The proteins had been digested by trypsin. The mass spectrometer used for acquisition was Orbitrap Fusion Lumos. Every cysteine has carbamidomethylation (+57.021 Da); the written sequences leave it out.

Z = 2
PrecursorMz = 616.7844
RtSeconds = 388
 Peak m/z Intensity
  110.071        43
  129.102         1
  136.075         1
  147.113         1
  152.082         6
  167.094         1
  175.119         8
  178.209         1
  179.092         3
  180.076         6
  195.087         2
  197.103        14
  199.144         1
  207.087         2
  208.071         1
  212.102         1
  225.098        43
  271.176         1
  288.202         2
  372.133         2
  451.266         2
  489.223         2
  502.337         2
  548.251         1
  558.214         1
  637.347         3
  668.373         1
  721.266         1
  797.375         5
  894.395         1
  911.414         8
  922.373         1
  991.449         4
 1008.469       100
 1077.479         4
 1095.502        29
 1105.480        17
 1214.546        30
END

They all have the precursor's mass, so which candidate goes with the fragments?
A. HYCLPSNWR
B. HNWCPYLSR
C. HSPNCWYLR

C fits best.

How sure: 99%
Explained peaks: {"110.071": "immonium H", "136.075": "immonium Y", "175.119": "y1", "197.103": "a2", "207.087": "b2-18", "212.102": "internal-PN", "225.098": "b2", "271.176": "y2-17", "288.202": "y2", "372.133": "internal-PNC", "451.266": "y3", "548.251": "y8(2+)", "558.214": "internal-PNCW", "637.347": "y4", "797.375": "y5", "894.395": "y6-17", "911.414": "y6", "991.449": "y7-17", "1008.469": "y7", "1095.502": "y8"}